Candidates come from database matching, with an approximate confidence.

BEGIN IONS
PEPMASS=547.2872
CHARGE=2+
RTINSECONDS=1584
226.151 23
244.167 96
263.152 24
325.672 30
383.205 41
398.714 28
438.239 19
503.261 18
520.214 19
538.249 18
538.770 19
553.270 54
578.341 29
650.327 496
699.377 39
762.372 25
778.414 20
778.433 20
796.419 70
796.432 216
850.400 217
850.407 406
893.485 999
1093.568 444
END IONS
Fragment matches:
y2 244.167
y4-H2O 438.239
p-NH3++ 538.770
int(PSRPD) 553.270
int(PPSRPD) 650.327
y6 699.377
y7-H2O 778.414
y7 796.432
b8 850.407
y8 893.485
p 1093.568
Best hit: AEPPSRPDPK
ID confidence: 0.90
Mods: none
Calculated monoisotopic mass: 1092.5564 Da
Precursor mass error: +3.2 ppm
Bond coverage: 4 of 9
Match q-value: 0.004

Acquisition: Enzymatic digestion was performed using trypsin. Note that the instrument was timsTOF HT.